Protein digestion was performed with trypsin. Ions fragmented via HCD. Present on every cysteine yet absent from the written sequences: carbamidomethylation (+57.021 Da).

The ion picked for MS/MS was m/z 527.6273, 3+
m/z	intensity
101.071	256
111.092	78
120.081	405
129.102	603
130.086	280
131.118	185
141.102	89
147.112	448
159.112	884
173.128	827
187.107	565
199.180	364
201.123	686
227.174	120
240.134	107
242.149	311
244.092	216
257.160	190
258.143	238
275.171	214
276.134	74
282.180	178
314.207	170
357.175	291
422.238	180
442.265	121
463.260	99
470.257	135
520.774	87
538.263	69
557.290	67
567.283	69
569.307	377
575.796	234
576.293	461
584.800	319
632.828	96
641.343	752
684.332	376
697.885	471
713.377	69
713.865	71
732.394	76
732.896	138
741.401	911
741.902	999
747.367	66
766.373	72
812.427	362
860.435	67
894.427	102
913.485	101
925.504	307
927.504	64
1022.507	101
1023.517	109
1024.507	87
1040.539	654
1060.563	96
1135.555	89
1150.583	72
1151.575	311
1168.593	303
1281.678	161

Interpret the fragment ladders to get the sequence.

Precursor m/z 527.6273, charge 3+, neutral mass 1579.860 Da.

y series from the C-terminal end, starting value H2O + H+ (19.018):
y1 147.112: +128.094 = K
y2 275.171: +128.059 = Q
y3 422.238: +147.067 = F
y4 569.307: +147.069 = F
y5 684.332: +115.025 = D
y6 812.427: +128.095 = K
y7 925.504: +113.077 = L/I
y8 1040.539: +115.035 = D
y9 1168.593: +128.054 = Q
y10 1281.678: +113.085 = L/I
Between the last y ion and the whole peptide (MH+): 299.19 = a stretch of undetermined residues

That gives [gap 299.19]LQDLKDFFQK; these steps do not settle the rest. Leu and Ile weigh the same, so both are written L.

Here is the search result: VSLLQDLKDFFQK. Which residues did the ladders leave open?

299.19 Da is VSL, whose residues add up to 299.185.
Peptide mass: 1579.861 Da (calculated).

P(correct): 99%
What each peak is:
147.112	y1
275.171	y2
422.238	y3
569.307	y4
684.332	y5
812.427	y6
925.504	y7
463.260	y7 2+
1040.539	y8
520.774	y8 2+
1168.593	y9
584.800	y9 2+
1281.678	y10
641.343	y10 2+
697.885	y11 2+
741.401	y12 2+
187.107	b2
129.102	y1-H2O
130.086	y1-NH3
257.160	y2-H2O
258.143	y2-NH3
1023.517	y8-NH3
1150.583	y9-H2O
1151.575	y9-NH3
575.796	y9-H2O 2+
576.293	y9-NH3 2+
632.828	y10-NH3 2+
732.394	y12-H2O 2+
282.180	b3-H2O
159.112	a2
173.128	int SL-CO
199.180	int LL-CO
201.123	int SL
227.174	int LL
242.149	int LQ
244.092	int QD
276.134	int FQ
314.207	int SLL
357.175	int LQD
442.265	int SLLQ
470.257	int LLQD
538.263	int KDFF
101.071	immonium Q
120.081	immonium F
741.902	y12 2+ 13C